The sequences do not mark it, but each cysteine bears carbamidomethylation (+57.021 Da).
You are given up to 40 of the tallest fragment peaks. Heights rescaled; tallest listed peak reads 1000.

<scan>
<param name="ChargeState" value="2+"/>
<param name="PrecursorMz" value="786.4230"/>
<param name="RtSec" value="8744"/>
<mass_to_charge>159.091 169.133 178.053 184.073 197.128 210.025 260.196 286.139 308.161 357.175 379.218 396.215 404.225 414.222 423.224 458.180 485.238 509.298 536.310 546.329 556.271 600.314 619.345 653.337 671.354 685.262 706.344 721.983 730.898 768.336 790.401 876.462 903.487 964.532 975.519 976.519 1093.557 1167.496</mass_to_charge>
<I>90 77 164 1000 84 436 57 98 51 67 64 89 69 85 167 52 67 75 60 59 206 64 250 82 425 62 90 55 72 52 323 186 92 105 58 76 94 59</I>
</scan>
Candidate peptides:
1. [Carbamyl]-EIAQALLGTLDTQR [90%]
Modifications: carbamylation on the N-terminus; Elemental formula: C66H114N20O24; Share of listed intensity explained: 18%; Backbone bonds with an ion: 7 of 13; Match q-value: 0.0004; Species: Salmo salar; Neutral mass: 1570.831 Da; Residues the ladder does not order: E1-I2, G8-D11, T12-R14
Labelled peaks:
790.401: y_7
556.271: b_5
286.139: b_2
903.487: y_8
404.225: y_3
357.175: b_3
485.238: b_4

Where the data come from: The sample was obtained from Salmo salar. Recorded for this sample: material: blood plasma. The digesting enzyme was trypsin. Analysis was carried out on Q Exactive.